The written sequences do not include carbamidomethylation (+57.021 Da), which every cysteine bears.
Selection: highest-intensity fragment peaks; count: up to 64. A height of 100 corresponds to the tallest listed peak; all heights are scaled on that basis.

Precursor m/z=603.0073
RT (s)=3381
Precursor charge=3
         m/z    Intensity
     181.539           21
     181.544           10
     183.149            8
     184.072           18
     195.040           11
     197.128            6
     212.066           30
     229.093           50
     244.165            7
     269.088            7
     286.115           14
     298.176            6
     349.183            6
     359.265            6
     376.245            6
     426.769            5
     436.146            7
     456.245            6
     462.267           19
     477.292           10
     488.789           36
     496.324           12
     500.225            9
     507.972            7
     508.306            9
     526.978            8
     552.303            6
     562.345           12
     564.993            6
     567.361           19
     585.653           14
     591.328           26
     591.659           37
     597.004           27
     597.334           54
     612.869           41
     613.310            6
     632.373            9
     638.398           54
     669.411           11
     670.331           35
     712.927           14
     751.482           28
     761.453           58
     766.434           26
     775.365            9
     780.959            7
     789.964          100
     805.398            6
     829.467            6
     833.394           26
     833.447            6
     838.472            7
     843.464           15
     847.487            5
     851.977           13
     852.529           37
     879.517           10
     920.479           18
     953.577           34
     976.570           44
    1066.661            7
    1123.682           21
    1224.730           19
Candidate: NNGPSLTGLTTIAAHLVK (prob. 99%)
Intensity explained: 61%
Cleavages seen: 15 of 17
Observed mass: 1806.000 Da
Cleavage: one end was not made by the enzyme
Order not shown by the fragments: L16-K18
What each peak is: 212.066 = b2-NH3+, 229.093 = b2+, 269.088 = b3-NH3+, 286.115 = b3+, 298.176 = internal PSL, 359.265 = y3+, 376.245 = y7++, 426.769 = y8++, 456.245 = internal PSLTG, 477.292 = y9++, 496.324 = y4+, 507.972 = y15+++, 508.306 = y15+++ isotope, 526.978 = y16+++, 562.345 = y11++, 564.993 = y17+++, 567.361 = y5+, 597.004 = precursor-H2O+++, 597.334 = precursor-NH3+++, 612.869 = y12++, 638.398 = y6+, 669.411 = y13++, 712.927 = y14++, 751.482 = y7+, 761.453 = y15++, 780.959 = y16-H2O++, 789.964 = y16++, 838.472 = y17-NH3++, 852.529 = y8+, 953.577 = y9+, 1066.661 = y10+, 1123.682 = y11+, 1224.730 = y12+

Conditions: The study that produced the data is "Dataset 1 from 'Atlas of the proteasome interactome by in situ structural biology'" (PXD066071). The biological source of the sample is Homo sapiens. Protease used: trypsin. Instrument | Orbitrap Eclipse.